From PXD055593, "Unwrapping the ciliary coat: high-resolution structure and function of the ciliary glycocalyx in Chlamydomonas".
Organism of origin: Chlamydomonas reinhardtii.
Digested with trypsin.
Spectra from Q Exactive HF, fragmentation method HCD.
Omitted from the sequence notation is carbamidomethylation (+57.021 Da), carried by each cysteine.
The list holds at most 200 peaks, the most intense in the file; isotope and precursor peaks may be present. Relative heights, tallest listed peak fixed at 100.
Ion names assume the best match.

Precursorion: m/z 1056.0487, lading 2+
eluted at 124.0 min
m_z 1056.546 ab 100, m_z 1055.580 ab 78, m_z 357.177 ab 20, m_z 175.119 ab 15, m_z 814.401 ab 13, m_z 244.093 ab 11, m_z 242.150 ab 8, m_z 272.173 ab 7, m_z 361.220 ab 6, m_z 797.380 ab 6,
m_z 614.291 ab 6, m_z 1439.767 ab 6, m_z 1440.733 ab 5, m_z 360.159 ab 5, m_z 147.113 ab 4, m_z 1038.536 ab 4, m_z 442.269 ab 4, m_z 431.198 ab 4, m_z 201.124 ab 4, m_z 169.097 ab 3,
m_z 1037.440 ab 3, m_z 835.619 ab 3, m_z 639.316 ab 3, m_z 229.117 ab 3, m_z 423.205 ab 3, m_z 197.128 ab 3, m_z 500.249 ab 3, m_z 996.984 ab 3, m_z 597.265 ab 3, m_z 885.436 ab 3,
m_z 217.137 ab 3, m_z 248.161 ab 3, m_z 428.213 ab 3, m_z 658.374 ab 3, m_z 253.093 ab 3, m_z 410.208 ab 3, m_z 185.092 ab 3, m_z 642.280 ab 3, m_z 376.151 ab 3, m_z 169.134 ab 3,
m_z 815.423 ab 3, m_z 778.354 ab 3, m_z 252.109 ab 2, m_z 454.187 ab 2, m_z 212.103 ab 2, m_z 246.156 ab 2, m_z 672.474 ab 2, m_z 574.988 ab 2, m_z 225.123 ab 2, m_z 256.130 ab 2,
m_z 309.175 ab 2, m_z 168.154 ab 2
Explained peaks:
147.113  y1+ +K
248.161  y2+ +T
500.249  y4+ +HD
614.291  y5+ +N
814.401  y7+ +TV
885.436  y8+ +A
1439.767  y14+
242.150  b2+ +IQ
357.177  b3+ +D
597.265  y5-NH3+
797.380  y7-NH3+
225.123  b2-NH3+
360.159  DLM internal
431.198  DLMA internal
Leading candidate: IQDLMAPVGSTLATVNHDTK, 0.90
Formula: C90H151N25O31S; Calculated monoisotopic mass: 2110.0729 Da; Intensity explained: 22%; Bonds covered: 9 of 19; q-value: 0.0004; Source protein: Intraflagellar transport protein 172 (IFT172, Q5DM57); Neutral mass: 2110.083 Da; Residues whose order the peaks leave open: I1-Q2, L4-A6, P7-L12, T14-V15, H17-D18